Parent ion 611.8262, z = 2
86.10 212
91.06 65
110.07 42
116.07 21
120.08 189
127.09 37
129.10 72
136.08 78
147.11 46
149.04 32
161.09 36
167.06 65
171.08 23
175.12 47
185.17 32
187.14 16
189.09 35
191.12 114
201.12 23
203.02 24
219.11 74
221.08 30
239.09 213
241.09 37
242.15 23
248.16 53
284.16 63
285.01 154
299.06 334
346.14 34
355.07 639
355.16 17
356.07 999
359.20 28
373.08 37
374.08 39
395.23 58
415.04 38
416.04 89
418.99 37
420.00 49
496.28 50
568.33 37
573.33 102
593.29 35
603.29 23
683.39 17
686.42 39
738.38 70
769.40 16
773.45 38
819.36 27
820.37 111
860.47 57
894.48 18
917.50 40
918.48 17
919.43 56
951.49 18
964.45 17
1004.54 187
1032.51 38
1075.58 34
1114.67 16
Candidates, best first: {"FASGSSITLSPR": 0.99}
Formula: C53H87N15O18; Monoisotopic mass: 1221.6354 Da; Error: +2.0 ppm; Intensity explained: 21%; Bond coverage: 8 of 11; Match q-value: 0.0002; Precursor neutral mass: 1221.638 Da; Order taken from the database: G4-S5, T8-L9, S10-P11
Assigned peaks:
86.10 212 imm. L/I
91.06 65 n/a
110.07 42 n/a
116.07 21 n/a
120.08 189 imm. F
127.09 37 n/a
129.10 72 n/a
136.08 78 n/a
147.11 46 n/a
149.04 32 n/a
161.09 36 n/a
167.06 65 n/a
171.08 23 n/a
175.12 47 y1
185.17 32 n/a
187.14 16 n/a
189.09 35 n/a
191.12 114 a2
201.12 23 n/a
203.02 24 n/a
219.11 74 b2
221.08 30 n/a
239.09 213 n/a
241.09 37 n/a
242.15 23 n/a
248.16 53 n/a
284.16 63 n/a
285.01 154 n/a
299.06 334 n/a
346.14 34 n/a
355.07 639 n/a
355.16 17 n/a
356.07 999 n/a
359.20 28 y3
373.08 37 n/a
374.08 39 n/a
395.23 58 n/a
415.04 38 n/a
416.04 89 n/a
418.99 37 n/a
420.00 49 n/a
496.28 50 n/a
568.33 37 n/a
573.33 102 y5
593.29 35 n/a
603.29 23 n/a
683.39 17 n/a
686.42 39 y6
738.38 70 n/a
769.40 16 n/a
773.45 38 y7
819.36 27 n/a
820.37 111 n/a
860.47 57 n/a
894.48 18 n/a
917.50 40 y9
918.48 17 n/a
919.43 56 n/a
951.49 18 n/a
964.45 17 n/a
1004.54 187 y10
1032.51 38 n/a
1075.58 34 y11
1114.67 16 n/a

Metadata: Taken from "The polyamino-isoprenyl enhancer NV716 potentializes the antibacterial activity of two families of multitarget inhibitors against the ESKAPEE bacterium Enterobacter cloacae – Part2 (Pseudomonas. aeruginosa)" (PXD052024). Species sampled: Pseudomonas aeruginosa BWHPSA046. The sample: strain: PAO1; material: total cell lysate; extract: streptavidin enrichment of desthiobiotin-clicked proteins. The digesting enzyme was trypsin. The instrument used was Q Exactive Plus. Peaks come from MaxQuant's processed lists, in which most multiply charged fragments are given as 1+.